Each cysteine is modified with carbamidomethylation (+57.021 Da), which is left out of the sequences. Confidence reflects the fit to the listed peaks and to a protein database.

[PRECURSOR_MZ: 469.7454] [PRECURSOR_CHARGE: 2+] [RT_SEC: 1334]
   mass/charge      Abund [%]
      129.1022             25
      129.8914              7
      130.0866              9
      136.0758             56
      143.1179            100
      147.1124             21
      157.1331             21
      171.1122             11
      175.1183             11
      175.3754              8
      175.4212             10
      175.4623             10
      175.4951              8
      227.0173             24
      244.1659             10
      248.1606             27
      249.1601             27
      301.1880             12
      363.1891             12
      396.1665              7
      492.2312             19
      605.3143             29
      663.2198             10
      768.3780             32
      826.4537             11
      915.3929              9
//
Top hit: GIYLEDTK - 99%
PTMs: none | Monoisotopic mass: 937.4757 Da | Mass error: +0.6 ppm | Share of listed intensity explained: 65% | Source protein: Plectin (PLEC, Q15149)
Assigned peaks:
129.1022 → y1-18
130.0866 → y1-17
136.0758 → imm Y
143.1179 → a2
147.1124 → y1
171.1122 → b2
248.1606 → y2
363.1891 → y3
492.2312 → y4
605.3143 → y5
768.3780 → y6

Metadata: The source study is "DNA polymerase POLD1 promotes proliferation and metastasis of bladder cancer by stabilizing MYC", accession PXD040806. Organism: Homo sapiens. The sample: strain: HEK 293T; material: cells; extract: anti-Flag immunoprecipitate. Proteins were digested with trypsin. Spectra from Orbitrap Exploris 480, fragmentation method HCD.